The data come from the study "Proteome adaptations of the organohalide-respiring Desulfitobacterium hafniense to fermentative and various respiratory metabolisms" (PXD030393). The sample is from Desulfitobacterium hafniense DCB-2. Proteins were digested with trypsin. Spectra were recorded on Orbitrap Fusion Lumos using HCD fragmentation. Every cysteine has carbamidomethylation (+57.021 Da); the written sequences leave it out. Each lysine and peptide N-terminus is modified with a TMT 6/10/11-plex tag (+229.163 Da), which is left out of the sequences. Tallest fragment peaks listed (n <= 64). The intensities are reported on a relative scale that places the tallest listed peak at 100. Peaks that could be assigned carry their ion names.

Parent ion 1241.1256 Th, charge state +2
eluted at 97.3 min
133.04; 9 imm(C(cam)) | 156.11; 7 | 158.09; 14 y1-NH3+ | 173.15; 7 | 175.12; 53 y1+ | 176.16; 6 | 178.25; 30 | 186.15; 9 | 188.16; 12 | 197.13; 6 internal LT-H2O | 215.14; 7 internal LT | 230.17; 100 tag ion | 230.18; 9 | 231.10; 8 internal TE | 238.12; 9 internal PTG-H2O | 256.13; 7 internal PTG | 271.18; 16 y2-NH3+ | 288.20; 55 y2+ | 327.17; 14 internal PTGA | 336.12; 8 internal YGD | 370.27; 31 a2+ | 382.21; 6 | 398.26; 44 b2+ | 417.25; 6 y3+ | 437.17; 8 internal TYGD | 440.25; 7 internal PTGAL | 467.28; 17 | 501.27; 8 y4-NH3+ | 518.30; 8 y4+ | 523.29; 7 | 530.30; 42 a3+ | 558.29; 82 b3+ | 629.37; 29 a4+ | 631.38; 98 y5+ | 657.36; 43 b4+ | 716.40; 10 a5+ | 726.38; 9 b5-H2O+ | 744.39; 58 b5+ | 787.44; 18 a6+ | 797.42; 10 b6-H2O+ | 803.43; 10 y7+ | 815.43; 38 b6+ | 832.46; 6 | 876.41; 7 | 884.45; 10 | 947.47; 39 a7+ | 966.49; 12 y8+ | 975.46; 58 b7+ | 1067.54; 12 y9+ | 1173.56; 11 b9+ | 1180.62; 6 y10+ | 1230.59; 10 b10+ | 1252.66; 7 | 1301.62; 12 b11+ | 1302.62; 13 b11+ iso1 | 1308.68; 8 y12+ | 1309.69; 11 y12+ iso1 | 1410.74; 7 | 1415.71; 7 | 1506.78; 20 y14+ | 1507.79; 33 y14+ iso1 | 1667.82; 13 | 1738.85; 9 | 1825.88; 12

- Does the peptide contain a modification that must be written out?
  Modifications to report: none.

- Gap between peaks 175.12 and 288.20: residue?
  The observed gap, 113.08, agrees with the residue mass of leucine or isoleucine (L/I), 113.08.

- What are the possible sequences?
  PACVSACPTGALTYGDITELR
Confidence: confident, 99%

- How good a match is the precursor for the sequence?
  The calculated value is m/z 1241.1194, and the resulting error is +5.0 ppm.

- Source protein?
  4Fe-4S ferredoxin iron-sulfur binding domain protein (Dhaf_3360, B8G2M8), residues 175 to 195.

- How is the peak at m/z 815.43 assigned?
  m/z 815.43: b6+, the first 6 residues (PACVSA), charge 1+.